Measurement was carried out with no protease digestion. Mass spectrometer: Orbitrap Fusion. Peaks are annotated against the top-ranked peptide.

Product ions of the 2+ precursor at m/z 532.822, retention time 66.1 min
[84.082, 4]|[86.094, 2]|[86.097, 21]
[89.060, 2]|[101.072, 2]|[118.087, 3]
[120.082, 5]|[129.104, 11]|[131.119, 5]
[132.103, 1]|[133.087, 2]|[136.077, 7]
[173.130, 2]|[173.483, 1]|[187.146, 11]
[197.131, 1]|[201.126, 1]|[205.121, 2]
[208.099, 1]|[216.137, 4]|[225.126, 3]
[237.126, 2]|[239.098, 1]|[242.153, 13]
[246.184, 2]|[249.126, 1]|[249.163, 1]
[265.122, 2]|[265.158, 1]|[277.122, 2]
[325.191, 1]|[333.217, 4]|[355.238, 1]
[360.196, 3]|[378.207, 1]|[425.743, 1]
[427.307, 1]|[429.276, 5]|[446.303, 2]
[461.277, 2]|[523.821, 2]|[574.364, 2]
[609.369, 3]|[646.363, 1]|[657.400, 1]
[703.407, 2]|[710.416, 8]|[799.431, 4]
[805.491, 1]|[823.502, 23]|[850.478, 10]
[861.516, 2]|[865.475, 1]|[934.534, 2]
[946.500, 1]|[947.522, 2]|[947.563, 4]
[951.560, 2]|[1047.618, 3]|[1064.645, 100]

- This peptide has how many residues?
  9 residues.

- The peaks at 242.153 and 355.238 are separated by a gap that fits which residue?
  The two peaks differ by 113.085; this matches leucine or isoleucine (L/I), residue mass 113.084.

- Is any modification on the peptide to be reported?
  The answer is no.

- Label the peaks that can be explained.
  118.087 y_1, 246.184 y_2, 333.217 y_3, 446.303 y_4, 609.369 y_5, 710.416 y_6, 823.502 y_7, 951.560 y_8, 242.153 b_2, 355.238 b_3, 947.563 b_8, 429.276 y_4-NH3, 805.491 y_7-H2O, 934.534 y_8-NH3, 225.126 b_2-NH3, 523.821 p-H2O++, 1064.645 p, 360.196 int. LTY-H2O, 378.207 int. LTY, 84.082 K-NH3 immonium, 86.097 L/I immonium, 101.072 Q immonium, 136.077 Y immonium

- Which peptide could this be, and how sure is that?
  LQLTYISKV (0.99)

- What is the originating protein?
  Pleckstrin homology domain-containing family A member 2 (PLEKHA2, Q9HB19), residues 59 to 67.